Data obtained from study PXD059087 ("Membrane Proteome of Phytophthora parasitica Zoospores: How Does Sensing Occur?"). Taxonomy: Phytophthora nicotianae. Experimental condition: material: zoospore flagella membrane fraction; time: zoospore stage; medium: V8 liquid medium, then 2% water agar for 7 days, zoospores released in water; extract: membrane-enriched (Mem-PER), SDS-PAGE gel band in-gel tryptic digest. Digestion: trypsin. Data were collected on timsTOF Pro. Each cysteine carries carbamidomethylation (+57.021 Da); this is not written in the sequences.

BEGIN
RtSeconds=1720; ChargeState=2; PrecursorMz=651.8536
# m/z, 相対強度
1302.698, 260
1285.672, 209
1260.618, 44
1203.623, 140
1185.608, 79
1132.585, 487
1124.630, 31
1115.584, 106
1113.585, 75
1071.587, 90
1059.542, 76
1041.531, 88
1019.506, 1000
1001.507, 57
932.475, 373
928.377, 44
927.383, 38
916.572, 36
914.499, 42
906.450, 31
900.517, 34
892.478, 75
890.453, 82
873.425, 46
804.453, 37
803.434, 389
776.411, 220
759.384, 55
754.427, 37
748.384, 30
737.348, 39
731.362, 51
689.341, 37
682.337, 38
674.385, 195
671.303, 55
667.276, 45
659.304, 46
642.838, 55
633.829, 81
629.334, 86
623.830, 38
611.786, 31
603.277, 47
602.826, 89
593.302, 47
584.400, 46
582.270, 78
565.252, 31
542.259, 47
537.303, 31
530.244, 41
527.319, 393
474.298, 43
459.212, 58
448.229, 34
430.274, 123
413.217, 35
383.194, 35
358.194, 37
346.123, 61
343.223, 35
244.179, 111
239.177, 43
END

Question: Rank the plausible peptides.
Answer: VALSEEFPSVPK - almost certain, 99%

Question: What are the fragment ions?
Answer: y4 = 430.274, y5 +P = 527.319, y6 +F = 674.385, y7 +E = 803.434, y8 +E = 932.475, y9 +S = 1019.506, y10 +L = 1132.585, y11 +A = 1203.623, b8 = 873.425, b10 +SV = 1059.542, y9-H2O = 1001.507, y10-NH3 = 1115.584, y11-H2O = 1185.608, y11-H2O²⁺ = 593.302, b10-H2O = 1041.531, precursor-H2O²⁺ = 642.838, precursor = 1302.698, int(SEE) = 346.123, int(LSEE) = 459.212